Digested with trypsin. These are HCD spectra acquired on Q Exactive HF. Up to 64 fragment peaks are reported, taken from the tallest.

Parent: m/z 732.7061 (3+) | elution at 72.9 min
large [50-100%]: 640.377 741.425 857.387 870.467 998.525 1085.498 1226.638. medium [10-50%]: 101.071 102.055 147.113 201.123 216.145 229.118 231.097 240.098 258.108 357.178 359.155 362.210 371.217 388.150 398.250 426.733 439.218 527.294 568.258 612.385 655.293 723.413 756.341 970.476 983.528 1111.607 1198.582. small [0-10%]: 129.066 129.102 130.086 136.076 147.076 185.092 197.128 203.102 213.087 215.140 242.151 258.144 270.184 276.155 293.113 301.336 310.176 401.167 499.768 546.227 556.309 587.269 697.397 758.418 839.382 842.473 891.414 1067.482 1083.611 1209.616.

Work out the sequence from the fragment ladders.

A precursor at m/z 732.7061 with charge 3+ means a neutral mass of 2195.096 Da.

From the C-terminus, the y series, with water plus one proton (19.018) as its origin:
y1 147.113: +128.095 = K
y2 276.155: +129.042 = E
y3 439.218: +163.063 = Y
y4 568.258: +129.040 = E
y5 655.293: +87.035 = S
y6 756.341: +101.048 = T
y7 857.387: +101.046 = T
y8 970.476: +113.089 = L/I
y9 1085.498: +115.022 = D
y10 1198.582: +113.084 = L/I
How far from the last y ion to MH+? 997.52 = a gap of unknown composition

Reading the b ions from the N-terminus, with a proton (1.007) as the start:
b(n) 398.250: +397.243 = a gap of unknown composition
b(n) 527.294: +129.044 = E
b(n) 640.377: +113.083 = L/I
b(n) 741.425: +101.048 = T
b(n) 870.467: +129.042 = E
b(n) 998.525: +128.058 = Q
b(n) 1111.607: +113.082 = L/I
b(n) 1226.638: +115.031 = D

What the steps support is <397.243>ELTEQLDLTTSEYEK; they leave the rest open. Leu and Ile weigh the same, so both are written L.

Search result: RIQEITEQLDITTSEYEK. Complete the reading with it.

The gap of 397.243 is RIQ, calculated 397.244.
Its calculated mass is 2195.096 Da, and the precursor gives 2195.096.

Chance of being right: 99%
Matched peaks:
m/z 101.071: Imm-Q
m/z 102.055: Imm-E
m/z 129.102: y1-H2O
m/z 130.086: y1-NH3
m/z 136.076: Imm-Y
m/z 147.113: y1
m/z 185.092: TT-H2O internal
m/z 197.128: IT-H2O internal
m/z 201.123: LD-CO internal
m/z 203.102: TT internal
m/z 213.087: TE-H2O internal
m/z 215.140: IT internal
m/z 229.118: LD internal
m/z 231.097: TE internal
m/z 240.098: QE-H2O internal
m/z 242.151: IQ internal
m/z 258.108: QE internal
m/z 258.144: y2-H2O
m/z 276.155: y2
m/z 293.113: EY internal
m/z 357.178: QLD internal
m/z 359.155: TEQ internal
m/z 362.210: b6-H2O++
m/z 371.217: b6++
m/z 398.250: b3
m/z 426.733: b7-H2O++
m/z 439.218: y3
m/z 499.768: b8++
m/z 527.294: b4
m/z 556.309: b9++
m/z 568.258: y4
m/z 612.385: a5
m/z 640.377: b5
m/z 655.293: y5
m/z 723.413: b6-H2O
m/z 741.425: b6
m/z 756.341: y6
m/z 839.382: y7-H2O
m/z 842.473: a7
m/z 857.387: y7
m/z 870.467: b7
m/z 891.414: y15-NH3++
m/z 970.476: y8
m/z 998.525: b8
m/z 1067.482: y9-H2O
m/z 1083.611: a9
m/z 1085.498: y9
m/z 1111.607: b9
m/z 1198.582: y10
m/z 1209.616: b10-NH3
m/z 1226.638: b10